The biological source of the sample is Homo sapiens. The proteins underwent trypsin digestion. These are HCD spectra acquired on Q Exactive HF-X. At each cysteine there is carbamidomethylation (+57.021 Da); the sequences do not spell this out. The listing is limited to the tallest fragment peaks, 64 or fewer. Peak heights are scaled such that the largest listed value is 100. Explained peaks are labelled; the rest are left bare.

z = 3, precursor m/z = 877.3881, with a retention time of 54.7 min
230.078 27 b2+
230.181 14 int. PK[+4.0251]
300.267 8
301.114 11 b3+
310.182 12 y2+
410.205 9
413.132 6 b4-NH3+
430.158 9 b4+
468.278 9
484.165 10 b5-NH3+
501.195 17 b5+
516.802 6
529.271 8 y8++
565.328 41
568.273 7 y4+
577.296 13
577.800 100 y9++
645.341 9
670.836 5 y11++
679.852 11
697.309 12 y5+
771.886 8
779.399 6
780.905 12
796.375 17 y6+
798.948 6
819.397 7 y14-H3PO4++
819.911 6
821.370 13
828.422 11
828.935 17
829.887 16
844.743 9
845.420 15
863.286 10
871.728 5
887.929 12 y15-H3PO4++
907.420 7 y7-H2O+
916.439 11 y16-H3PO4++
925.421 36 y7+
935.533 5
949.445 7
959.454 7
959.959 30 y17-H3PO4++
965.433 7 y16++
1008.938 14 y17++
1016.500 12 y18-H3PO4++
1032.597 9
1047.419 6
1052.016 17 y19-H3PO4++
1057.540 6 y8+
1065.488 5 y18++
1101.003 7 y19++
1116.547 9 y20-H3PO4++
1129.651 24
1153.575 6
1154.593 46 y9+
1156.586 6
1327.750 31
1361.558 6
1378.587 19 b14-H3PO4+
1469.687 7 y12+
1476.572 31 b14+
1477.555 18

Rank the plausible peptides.
#1 DNAEAISGHS[+79.9663]VEADPK[+4.0251]EVEEEER[+6.0201] (confidence 99%)

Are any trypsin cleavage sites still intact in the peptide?
Missed cleavages: none.